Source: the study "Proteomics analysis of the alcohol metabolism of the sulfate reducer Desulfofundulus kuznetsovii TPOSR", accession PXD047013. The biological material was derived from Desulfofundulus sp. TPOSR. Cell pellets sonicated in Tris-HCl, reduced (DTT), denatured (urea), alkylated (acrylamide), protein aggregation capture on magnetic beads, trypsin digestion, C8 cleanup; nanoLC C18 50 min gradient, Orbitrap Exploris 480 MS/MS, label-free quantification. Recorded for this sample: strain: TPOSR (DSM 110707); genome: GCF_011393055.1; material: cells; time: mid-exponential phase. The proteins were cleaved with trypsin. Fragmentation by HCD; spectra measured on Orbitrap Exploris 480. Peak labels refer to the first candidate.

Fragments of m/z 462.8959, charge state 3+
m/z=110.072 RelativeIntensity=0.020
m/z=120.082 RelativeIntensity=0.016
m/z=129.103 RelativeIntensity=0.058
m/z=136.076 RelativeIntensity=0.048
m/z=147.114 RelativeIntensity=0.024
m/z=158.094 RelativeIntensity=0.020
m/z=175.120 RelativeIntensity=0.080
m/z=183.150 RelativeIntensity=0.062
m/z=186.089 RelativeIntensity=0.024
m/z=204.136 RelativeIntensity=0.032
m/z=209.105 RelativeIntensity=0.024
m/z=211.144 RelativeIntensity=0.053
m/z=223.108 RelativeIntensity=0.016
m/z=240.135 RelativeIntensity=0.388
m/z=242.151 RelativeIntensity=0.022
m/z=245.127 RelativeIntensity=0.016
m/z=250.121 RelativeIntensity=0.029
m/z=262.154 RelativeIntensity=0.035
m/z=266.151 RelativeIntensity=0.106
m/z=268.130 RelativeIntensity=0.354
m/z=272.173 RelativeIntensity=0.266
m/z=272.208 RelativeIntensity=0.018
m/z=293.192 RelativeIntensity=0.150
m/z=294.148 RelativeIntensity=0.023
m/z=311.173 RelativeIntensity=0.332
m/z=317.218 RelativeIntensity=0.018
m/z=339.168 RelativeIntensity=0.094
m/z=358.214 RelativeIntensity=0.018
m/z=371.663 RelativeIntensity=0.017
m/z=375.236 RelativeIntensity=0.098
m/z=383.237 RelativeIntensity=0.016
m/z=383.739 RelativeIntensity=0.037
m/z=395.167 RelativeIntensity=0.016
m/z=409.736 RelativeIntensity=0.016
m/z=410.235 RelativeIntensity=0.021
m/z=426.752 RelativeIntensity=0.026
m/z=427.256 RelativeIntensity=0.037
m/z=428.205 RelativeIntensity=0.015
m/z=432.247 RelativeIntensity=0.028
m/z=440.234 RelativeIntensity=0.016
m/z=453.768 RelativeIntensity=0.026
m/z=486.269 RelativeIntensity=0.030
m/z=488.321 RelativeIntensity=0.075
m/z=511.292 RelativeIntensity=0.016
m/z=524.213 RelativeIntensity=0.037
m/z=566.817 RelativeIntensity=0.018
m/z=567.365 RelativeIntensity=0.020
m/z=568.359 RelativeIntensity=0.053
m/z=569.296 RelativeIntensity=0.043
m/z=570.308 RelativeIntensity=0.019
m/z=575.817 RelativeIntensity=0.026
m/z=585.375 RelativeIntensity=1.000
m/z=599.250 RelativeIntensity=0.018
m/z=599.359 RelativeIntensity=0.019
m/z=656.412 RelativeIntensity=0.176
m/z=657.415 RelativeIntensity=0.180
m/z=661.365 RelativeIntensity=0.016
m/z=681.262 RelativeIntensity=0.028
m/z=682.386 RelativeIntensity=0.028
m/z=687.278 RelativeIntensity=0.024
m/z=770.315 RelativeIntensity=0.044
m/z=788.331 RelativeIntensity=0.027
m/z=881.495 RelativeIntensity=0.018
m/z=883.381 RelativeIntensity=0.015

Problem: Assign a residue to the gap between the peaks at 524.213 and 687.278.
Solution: The difference is 163.065, which corresponds to tyrosine (Y), residue mass 163.063.

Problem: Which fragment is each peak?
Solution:
110.072,imm H
136.076,imm Y
158.094,y1-NH3
175.120,y1
209.105,b2
272.173,y2
395.167,b4
486.269,y4
524.213,b5
599.359,y5
682.386,y6-H2O
687.278,b6
770.315,b7-H2O
788.331,b7

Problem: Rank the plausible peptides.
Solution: AHEGEYTIVDPR
How sure: near certain, 99%

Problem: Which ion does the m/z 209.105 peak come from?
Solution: The m/z 209.105 peak is b2, meaning the first 2 residues (AH), charge 1+.

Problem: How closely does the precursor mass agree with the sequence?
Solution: Theoretical m/z = 462.8931, thus error = +6.0 ppm.

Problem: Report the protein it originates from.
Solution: Radical SAM superfamily enzyme YgiQ, UPF0313 family (SAMN02745219_03348, A0A1M6M6W0, Desulfofundulus thermosubterraneus), residues 413 to 424.